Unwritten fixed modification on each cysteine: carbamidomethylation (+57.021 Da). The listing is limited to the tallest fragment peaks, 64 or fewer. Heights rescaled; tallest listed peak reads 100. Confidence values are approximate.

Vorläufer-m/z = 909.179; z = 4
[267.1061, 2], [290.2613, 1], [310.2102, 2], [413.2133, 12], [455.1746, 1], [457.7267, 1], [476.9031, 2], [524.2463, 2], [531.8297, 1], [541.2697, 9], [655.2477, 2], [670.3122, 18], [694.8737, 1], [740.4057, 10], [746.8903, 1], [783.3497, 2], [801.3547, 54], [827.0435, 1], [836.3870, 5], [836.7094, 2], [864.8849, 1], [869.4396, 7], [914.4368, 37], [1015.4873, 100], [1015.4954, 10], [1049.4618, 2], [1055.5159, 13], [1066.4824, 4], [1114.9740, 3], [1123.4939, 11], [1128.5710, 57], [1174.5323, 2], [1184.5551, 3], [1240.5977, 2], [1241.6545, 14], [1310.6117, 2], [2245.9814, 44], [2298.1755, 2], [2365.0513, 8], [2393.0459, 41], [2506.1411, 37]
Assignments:
HE internal: 267.1061
y3+: 413.2133
y7++: 457.7267
y4-NH3+: 524.2463
y4+: 541.2697
y5+: 670.3122
y11++: 694.8737
b7+: 740.4057
y6-H2O+: 783.3497
y6+: 801.3547
b8+: 869.4396
y7+: 914.4368
y8+: 1015.4873
b10+: 1055.5159
b20-NH3++: 1114.9740
b20++: 1123.4939
y9+: 1128.5710
b11+: 1184.5551
y10+: 1241.6545
b20+: 2245.9814
a21+: 2365.0513
b21+: 2393.0459
b22+: 2506.1411
Candidate: ILRGNADEADEKYHDMGTNDFLITLMEQHEK
Assignment confidence: strong, 90%
Monoisotopic mass: 3632.6875 Da
Matched intensity: 92%
Bond coverage: 13 of 30
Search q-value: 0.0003
Protein match: Ferritin, Dps family protein (dps4, A0A060HPT9)
Location: 132-162
Stretches of unproven order: I1-D7, A9-D10, K12-D20, H29-K31

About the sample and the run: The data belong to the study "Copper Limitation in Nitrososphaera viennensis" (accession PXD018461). The sample was prepared from Nitrososphaera viennensis EN76. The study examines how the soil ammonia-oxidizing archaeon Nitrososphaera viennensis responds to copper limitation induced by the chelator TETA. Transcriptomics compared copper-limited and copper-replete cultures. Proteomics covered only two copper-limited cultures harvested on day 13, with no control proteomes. Conditions of this sample: strain: EN76; material: cells; treatment: copper limitation (TETA chelator); time: 13 days; extract: TRIzol protein extract. Proteolysis was carried out with trypsin. Instrument used: Q Exactive Plus. Note that fragments of known charge are reported as if singly charged.